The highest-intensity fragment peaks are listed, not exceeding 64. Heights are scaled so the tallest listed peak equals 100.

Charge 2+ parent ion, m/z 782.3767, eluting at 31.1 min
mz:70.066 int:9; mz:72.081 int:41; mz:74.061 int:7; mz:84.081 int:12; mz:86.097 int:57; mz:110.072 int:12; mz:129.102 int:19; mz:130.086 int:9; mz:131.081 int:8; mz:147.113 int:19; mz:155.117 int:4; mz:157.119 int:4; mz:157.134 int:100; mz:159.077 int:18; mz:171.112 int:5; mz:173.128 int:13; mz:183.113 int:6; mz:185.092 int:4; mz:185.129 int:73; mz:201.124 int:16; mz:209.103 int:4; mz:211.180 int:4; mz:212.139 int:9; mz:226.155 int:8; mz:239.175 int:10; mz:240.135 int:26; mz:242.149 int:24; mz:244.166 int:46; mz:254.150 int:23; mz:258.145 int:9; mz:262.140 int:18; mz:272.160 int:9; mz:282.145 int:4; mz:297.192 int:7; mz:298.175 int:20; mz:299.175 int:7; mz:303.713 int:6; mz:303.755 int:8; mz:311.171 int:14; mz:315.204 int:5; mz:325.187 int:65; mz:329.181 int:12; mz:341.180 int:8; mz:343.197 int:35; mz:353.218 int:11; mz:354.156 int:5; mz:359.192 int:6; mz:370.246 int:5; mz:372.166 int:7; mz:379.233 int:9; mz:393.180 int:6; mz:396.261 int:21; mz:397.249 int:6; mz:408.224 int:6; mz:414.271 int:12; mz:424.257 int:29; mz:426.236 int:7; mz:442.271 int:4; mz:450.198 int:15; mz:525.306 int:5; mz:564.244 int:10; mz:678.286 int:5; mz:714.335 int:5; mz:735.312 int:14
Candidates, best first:
1. ALGTVTTGQGNNGMDK [0.99]
PTMs: none
Molecular formula: C62H106N20O25S
Calculated monoisotopic mass: 1562.7359 Da
Error: +1.9 ppm
Backbone bonds with an ion: 11 of 15
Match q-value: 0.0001
Protein: Lipid II isoglutaminyl synthase (glutamine-hydrolyzing) subunit GatD (gatD, A0ABM9MTZ4)
Position in protein: 173-188
Order not fixed by the main ion series: A1-L2, T6-Q9
Peak assignments:
72.081  immonium V
74.061  immonium T
84.081  immonium K-NH3
86.097  immonium L/I
129.102  y1-H2O
130.086  y1-NH3
131.081  internal GT-CO
147.113  y1
157.134  a2
159.077  internal GT
171.112  internal LG
173.128  internal TV-CO
183.113  internal TV-H2O
185.129  b2
201.124  internal TV
240.135  internal GTV-H2O
242.149  b3
254.150  internal LGT-H2O
258.145  internal GTV
262.140  y2
272.160  internal LGT
315.204  a4
325.187  b4-H2O
343.197  b4
359.192  internal GTVT
393.180  y3
414.271  a5
424.257  b5-H2O
442.271  b5
450.198  y4
525.306  b6-H2O
564.244  y5
678.286  y6
735.312  y7

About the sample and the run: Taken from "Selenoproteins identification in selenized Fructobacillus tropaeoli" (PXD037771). Species: Fructobacillus tropaeoli. Proteins were subjected to digestion with trypsin. Tandem mass spectra were obtained on Q Exactive HF by means of HCD fragmentation.